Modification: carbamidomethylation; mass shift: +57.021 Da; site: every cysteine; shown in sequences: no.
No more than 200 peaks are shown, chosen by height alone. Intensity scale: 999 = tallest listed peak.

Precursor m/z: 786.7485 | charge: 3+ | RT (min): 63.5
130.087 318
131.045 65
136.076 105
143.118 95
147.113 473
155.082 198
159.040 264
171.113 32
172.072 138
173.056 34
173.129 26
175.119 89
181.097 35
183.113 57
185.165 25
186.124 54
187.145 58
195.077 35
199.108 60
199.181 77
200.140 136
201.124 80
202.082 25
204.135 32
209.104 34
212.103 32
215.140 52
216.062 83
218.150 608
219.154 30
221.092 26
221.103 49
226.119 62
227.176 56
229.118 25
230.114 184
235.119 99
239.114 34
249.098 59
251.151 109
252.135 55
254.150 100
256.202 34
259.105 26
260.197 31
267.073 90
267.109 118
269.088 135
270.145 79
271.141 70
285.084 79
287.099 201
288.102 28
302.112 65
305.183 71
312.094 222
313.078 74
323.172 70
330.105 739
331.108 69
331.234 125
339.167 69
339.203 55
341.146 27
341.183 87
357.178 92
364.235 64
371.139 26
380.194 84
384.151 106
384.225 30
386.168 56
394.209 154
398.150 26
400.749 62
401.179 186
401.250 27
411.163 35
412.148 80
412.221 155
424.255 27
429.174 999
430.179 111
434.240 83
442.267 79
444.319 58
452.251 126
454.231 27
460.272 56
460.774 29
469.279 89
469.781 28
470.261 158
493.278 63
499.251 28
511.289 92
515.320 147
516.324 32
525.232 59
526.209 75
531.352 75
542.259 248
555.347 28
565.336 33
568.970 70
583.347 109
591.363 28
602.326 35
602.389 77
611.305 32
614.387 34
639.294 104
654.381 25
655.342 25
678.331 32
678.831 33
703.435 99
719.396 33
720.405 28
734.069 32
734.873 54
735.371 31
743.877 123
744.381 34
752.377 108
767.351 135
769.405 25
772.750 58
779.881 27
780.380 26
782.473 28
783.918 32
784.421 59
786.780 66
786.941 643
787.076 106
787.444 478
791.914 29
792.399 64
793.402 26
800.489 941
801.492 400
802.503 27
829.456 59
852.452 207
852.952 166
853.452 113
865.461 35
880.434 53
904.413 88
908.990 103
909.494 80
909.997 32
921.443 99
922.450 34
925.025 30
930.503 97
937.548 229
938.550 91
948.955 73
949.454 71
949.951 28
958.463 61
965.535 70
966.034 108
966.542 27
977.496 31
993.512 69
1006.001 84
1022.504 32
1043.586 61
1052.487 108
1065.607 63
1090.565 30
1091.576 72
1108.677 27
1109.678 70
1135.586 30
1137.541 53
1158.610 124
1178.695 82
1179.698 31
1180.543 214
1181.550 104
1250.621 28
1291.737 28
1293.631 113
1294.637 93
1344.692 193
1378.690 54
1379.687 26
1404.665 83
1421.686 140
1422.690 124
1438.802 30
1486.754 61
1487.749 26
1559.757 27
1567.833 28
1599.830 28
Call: (carb)-DGNVLLHEMQIQHPTASLIAK
Confidence: 85%
Lower-ranked matches: another sequence or form (confidence 15%)
Mods: carbamylation on the N-terminus | Elemental formula: C102H168N30O32S | Error: +3.2 ppm | Measured neutral mass: 2357.224 Da | Residues whose order the peaks leave open: none
Fragment ions: 130.087 (y1-NH3), 131.045 (a1), 147.113 (y1), 159.040 (b1), 171.113 (int PT-CO), 172.072 (int GN), 181.097 (int PT-H2O), 199.108 (int PT), 199.181 (int LL-CO), 200.140 (y2-H2O), 201.124 (y2-NH3), 216.062 (b2), 218.150 (y2), 219.154 (y2 isotope), 227.176 (int LL), 235.119 (int HP), 239.114 (int HE-CO), 249.098 (int HE-H2O), 251.151 (int LH), 252.135 (int PTA-H2O), 267.109 (int HE), 270.145 (int PTA), 271.141 (int GNV), 302.112 (a3), 312.094 (b3-H2O), 313.078 (b3-NH3), 330.105 (b3), 331.108 (b3 isotope), 331.234 (y3), 357.178 (int PTAS), 364.235 (int LLH), 380.194 (int LHE), 384.225 (int GNVL), 398.150 (int HEM), 400.749 (y8++), 401.179 (a4), 401.250 (y8++ isotope), 411.163 (b4-H2O), 412.148 (b4-NH3), 429.174 (b4), 430.179 (b4 isotope), 444.319 (y4), 460.272 (y9-H2O++), 460.774 (y9-H2O++ isotope), 469.279 (y9++), 469.781 (y9++ isotope), 470.261 (int PTASL), 493.278 (int LLHE), 525.232 (b5-NH3), 526.209 (int HEMQ), 531.352 (y5), 542.259 (b5), 583.347 (int PTASLI), 602.389 (y6), 655.342 (b6), 703.435 (y7), 719.396 (y13++), 734.069 (y20+++), 779.881 (b13++), 780.380 (b13++ isotope), 782.473 (y8-H2O), 783.918 (y14++), 784.421 (y14++ isotope), 792.399 (b7), 793.402 (b7 isotope), 800.489 (y8), 801.492 (y8 isotope), 802.503 (y8 2nd isotope), 852.452 (y15++), 852.952 (y15++ isotope), 853.452 (y15++ 2nd isotope), 904.413 (b8-NH3), 908.990 (y16++), 909.494 (y16++ isotope), 909.997 (y16++ 2nd isotope), 921.443 (b8), 922.450 (b8 isotope), 937.548 (y9), 938.550 (y9 isotope), 948.955 (b17-H2O++), 949.454 (b17-H2O++ isotope), 949.951 (b17-H2O++ 2nd isotope), 965.535 (y17++), 966.034 (y17++ isotope), 966.542 (y17++ 2nd isotope), 1052.487 (b9), 1065.607 (y10), 1178.695 (y11), 1179.698 (y11 isotope), 1180.543 (b10), 1181.550 (b10 isotope), 1293.631 (b11), 1294.637 (b11 isotope), 1404.665 (b12-NH3), 1421.686 (b12), 1422.690 (b12 isotope)

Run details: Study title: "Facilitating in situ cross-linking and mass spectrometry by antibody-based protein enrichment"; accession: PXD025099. organism=Homo sapiens. Recorded for this sample: treatment: no cross-linker; extract: anti-CCT antibody immunoprecipitation. Protein cleavage by trypsin. Tandem mass spectra were obtained on Q Exactive HF by means of HCD fragmentation.